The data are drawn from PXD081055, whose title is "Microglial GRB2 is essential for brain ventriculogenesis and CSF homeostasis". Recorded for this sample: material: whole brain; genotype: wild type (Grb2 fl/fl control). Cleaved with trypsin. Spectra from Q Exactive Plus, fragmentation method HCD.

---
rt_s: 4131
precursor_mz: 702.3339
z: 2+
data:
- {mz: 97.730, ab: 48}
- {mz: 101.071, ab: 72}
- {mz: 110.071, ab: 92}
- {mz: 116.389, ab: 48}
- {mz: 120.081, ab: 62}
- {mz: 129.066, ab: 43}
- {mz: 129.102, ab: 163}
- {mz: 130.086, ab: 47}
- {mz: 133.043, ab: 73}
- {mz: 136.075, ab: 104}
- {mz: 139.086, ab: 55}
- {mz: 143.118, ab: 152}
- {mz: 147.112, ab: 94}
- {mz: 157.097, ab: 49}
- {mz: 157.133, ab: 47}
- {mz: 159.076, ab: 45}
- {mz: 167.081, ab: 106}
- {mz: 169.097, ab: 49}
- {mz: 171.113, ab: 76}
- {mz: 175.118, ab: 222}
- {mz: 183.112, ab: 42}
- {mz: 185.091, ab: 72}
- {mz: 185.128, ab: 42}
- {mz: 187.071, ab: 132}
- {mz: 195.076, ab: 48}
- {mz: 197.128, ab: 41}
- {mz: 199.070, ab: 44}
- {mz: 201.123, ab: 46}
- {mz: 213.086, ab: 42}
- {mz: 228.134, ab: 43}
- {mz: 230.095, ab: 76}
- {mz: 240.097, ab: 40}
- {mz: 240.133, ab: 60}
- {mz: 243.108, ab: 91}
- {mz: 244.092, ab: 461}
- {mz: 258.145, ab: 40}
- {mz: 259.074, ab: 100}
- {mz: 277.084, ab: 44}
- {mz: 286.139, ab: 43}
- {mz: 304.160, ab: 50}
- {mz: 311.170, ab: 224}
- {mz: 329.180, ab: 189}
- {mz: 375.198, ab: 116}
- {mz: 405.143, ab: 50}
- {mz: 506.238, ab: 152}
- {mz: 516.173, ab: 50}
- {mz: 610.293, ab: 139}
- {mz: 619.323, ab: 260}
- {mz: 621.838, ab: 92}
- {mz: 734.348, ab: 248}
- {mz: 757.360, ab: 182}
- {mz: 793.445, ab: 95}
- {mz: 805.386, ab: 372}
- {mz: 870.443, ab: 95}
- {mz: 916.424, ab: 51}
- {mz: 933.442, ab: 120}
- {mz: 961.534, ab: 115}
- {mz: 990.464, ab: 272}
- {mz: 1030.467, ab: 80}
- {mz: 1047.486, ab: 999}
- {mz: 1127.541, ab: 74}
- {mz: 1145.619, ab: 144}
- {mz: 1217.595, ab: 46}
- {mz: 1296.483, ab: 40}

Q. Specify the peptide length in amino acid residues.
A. A total of 14 residues.

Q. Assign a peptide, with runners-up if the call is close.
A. ADGLGGQADLMAER
Match probability: 99%
Alternative assignments: n/a

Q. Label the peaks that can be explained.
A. [(175.118, "y1"), (304.160, "y2"), (375.198, "y3"), (506.238, "y4"), (619.323, "y5"), (734.348, "y6"), (805.386, "y7"), (933.442, "y8"), (990.464, "y9"), (1047.486, "y10"), (1217.595, "y12"), (187.071, "b2"), (244.092, "b3"), (916.424, "y8-NH3"), (1030.467, "y10-NH3"), (159.076, "a2"), (143.118, "internal GL-CO"), (171.113, "internal GL"), (228.134, "internal GLG"), (243.108, "internal GGQ"), (286.139, "internal DGL"), (101.071, "Imm-Q")]

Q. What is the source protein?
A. Synaptic vesicle glycoprotein 2B (Sv2b, Q8BG39), residues 71 to 84.

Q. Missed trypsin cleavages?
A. None were missed.